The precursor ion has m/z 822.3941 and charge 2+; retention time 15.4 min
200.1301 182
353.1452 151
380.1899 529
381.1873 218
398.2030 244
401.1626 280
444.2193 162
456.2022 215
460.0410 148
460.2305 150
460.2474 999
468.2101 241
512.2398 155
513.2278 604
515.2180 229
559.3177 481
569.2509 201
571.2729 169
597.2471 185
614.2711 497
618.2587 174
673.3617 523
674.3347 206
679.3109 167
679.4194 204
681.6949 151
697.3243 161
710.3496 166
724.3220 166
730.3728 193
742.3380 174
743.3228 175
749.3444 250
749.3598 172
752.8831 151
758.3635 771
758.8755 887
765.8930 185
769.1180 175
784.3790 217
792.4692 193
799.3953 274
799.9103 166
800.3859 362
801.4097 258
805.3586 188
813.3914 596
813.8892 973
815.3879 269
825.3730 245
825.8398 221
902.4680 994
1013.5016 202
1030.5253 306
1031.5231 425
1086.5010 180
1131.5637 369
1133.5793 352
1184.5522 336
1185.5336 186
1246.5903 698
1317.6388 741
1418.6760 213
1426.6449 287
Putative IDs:
#1 [Carbamidomethyl]-APTADTQTQNVNQAK, 90%
Mods: carbamidomethylation on the N-terminus
Chemical formula: C66H110N22O27
Matched intensity: 57%
Backbone bonds with an ion: 12 of 14
Protein match: Melanoma-associated antigen D1 (MAGED1, Q9Y5V3)
Species: Homo sapiens
Observed mass: 1642.774 Da
Order not shown by the fragments: N12-Q13, A14-K15
What each peak is: 380.1899 b4-H2O+; 398.2030 b4+; 460.2474 y4+; 513.2278 b5+; 559.3177 y5+; 614.2711 b6+; 673.3617 y6+; 724.3220 b7-H2O+; 742.3380 b7+; 749.3598 y14-H2O++; 758.3635 y14++; 784.3790 y7-NH3+; 801.4097 y7+; 813.3914 precursor-H2O++; 813.8892 precursor-NH3++; 825.3730 b8-H2O+; 902.4680 y8+; 1013.5016 y9-NH3+; 1030.5253 y9+; 1131.5637 y10+; 1184.5522 b11+; 1246.5903 y11+; 1317.6388 y12+; 1418.6760 y13+; 1426.6449 b13+

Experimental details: Material from Homo sapiens was analysed. Sample conditions: strain: FreeStyle 293-F; material: cells; treatment: vehicle (DMSO); time: 10 min. Protein digestion was performed with trypsin.